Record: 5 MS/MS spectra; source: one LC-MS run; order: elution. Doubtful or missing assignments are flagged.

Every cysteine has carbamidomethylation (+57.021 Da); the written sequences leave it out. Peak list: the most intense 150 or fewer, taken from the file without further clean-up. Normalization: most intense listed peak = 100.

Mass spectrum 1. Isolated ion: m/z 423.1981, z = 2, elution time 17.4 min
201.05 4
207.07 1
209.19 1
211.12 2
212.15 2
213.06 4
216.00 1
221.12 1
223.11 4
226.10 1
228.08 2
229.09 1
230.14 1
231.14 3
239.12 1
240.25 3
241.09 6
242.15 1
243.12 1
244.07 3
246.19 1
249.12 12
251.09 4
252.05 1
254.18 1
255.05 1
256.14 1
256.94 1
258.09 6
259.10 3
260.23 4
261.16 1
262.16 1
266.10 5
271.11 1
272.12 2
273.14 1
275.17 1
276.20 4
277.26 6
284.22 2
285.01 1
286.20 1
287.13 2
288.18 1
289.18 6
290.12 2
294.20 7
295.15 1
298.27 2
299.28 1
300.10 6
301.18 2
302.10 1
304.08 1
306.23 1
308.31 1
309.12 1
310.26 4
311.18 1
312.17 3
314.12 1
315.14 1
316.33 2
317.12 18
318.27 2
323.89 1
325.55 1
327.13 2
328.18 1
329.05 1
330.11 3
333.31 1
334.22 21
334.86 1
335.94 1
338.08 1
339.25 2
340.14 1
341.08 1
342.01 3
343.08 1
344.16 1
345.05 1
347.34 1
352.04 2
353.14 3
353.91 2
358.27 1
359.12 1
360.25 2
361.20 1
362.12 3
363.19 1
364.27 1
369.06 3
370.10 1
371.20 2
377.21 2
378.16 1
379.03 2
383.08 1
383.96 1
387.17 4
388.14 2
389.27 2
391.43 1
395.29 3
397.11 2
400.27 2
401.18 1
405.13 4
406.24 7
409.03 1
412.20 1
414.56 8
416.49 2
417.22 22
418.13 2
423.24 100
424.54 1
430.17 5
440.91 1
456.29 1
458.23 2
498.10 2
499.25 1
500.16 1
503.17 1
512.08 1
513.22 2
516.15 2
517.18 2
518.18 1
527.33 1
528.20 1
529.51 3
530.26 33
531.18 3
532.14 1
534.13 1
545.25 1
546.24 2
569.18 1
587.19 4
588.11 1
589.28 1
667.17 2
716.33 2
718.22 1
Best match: not identified

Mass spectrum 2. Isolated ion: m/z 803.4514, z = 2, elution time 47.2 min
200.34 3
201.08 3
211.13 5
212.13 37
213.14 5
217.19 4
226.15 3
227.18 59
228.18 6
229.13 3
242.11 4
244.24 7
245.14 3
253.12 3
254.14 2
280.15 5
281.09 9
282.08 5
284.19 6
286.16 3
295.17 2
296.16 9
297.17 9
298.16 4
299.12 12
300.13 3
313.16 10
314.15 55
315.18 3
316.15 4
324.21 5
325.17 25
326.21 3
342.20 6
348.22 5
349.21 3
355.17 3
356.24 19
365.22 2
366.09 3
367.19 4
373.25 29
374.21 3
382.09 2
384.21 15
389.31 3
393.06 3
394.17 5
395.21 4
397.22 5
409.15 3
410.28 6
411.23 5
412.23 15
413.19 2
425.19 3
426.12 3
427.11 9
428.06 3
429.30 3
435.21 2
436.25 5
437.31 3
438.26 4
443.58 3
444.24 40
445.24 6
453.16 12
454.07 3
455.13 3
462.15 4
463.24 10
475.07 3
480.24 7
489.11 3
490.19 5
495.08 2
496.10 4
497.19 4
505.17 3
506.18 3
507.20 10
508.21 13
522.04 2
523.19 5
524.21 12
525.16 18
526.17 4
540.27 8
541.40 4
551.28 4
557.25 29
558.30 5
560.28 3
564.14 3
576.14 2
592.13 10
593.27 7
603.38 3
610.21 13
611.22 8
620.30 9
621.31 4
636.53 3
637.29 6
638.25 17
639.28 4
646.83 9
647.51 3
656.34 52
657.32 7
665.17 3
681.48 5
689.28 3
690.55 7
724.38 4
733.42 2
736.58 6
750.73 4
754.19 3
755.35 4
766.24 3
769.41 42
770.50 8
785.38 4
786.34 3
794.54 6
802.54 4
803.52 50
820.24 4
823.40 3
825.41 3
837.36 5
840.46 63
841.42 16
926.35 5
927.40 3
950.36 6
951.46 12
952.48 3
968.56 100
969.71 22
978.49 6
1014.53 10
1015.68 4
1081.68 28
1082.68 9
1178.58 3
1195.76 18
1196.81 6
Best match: no confident match

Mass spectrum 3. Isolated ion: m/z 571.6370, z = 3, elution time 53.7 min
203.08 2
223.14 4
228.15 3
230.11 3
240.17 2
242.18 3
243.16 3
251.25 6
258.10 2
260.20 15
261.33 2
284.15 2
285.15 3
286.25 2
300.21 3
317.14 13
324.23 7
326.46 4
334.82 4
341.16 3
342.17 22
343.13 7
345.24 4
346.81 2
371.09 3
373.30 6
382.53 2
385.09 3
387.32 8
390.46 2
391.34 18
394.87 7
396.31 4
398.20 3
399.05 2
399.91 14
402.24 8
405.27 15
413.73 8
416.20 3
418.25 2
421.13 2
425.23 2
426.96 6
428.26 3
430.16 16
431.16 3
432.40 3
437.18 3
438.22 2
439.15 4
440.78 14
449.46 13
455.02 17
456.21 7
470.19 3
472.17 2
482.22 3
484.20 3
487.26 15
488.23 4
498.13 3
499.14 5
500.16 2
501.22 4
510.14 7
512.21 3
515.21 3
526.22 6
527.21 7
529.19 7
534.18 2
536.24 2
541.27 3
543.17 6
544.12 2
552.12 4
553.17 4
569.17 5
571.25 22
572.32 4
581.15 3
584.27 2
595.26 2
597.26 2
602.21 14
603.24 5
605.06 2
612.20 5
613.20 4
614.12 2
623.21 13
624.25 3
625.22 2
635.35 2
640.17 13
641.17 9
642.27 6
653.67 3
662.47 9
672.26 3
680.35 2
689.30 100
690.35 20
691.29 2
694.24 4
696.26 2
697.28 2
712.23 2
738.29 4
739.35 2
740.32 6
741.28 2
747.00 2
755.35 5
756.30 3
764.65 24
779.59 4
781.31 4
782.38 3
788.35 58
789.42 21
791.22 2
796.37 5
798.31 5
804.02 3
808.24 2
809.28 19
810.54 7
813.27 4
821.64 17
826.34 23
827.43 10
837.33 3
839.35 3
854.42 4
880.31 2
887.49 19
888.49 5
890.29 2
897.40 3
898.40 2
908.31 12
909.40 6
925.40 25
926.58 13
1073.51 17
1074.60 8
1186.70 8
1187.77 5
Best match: no confident match

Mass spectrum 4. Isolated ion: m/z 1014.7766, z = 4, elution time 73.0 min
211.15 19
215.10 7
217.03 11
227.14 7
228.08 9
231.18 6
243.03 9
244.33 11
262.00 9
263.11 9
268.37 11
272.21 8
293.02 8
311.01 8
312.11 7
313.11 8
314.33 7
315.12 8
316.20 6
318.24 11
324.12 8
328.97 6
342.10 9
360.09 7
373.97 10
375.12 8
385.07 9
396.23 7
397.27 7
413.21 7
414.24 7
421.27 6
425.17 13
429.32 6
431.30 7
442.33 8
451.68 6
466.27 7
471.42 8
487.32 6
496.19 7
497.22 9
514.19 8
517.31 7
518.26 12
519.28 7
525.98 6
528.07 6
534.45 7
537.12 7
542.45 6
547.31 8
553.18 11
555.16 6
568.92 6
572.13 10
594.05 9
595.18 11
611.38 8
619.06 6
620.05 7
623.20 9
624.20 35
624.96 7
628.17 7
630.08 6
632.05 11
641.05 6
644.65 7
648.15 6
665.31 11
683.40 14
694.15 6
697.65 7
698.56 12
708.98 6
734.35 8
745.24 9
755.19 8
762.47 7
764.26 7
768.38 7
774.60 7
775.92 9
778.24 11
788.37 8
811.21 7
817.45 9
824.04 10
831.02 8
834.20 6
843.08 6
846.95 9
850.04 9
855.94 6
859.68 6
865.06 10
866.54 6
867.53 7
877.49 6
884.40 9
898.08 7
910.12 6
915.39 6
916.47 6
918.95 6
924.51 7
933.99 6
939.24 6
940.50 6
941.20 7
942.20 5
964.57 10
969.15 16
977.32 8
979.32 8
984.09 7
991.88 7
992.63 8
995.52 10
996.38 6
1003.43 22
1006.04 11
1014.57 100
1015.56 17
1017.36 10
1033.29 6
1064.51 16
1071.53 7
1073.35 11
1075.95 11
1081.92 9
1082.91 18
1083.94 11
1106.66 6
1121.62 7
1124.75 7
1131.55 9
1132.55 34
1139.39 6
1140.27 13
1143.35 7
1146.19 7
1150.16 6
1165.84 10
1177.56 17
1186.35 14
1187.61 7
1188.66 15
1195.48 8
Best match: none found

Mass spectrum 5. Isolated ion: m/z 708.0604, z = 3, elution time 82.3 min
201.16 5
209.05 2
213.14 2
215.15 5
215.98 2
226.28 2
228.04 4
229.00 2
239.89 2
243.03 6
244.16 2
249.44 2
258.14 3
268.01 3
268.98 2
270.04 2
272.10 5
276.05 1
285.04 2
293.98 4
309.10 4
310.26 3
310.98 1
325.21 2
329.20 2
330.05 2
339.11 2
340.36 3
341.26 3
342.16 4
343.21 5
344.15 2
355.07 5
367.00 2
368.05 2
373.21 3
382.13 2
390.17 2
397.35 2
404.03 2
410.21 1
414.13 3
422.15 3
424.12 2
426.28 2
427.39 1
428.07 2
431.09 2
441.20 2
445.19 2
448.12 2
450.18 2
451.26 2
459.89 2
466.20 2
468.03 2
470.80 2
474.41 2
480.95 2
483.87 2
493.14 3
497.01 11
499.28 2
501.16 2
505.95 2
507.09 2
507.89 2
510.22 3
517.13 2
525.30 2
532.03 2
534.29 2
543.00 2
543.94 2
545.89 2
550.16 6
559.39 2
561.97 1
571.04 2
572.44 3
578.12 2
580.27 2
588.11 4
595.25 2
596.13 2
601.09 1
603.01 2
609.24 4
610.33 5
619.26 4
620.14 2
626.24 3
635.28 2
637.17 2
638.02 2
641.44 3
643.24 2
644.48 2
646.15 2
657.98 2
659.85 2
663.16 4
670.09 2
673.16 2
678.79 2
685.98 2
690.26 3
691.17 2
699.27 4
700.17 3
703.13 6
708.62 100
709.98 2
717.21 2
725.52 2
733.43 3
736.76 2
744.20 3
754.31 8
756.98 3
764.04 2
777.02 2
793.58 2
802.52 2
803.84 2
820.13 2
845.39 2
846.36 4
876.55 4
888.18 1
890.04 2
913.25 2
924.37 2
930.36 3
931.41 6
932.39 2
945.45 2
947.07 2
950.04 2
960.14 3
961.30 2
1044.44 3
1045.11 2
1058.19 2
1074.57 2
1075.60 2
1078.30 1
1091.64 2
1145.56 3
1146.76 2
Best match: no reliable match

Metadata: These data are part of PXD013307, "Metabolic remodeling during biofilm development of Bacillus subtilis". The biological source of the sample is Bacillus subtilis subsp. subtilis NCIB 3610 = ATCC 6051 = DSM 10. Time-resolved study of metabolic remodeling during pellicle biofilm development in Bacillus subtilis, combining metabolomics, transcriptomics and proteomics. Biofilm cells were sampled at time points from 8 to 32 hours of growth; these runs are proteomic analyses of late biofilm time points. Recorded for this sample: strain: NCIB 3610; material: pellicle biofilm cells; time: 32 h. Protein cleavage by trypsin. Fragmentation by HCD. MS2 resolution: low (0.5 m/z tolerance).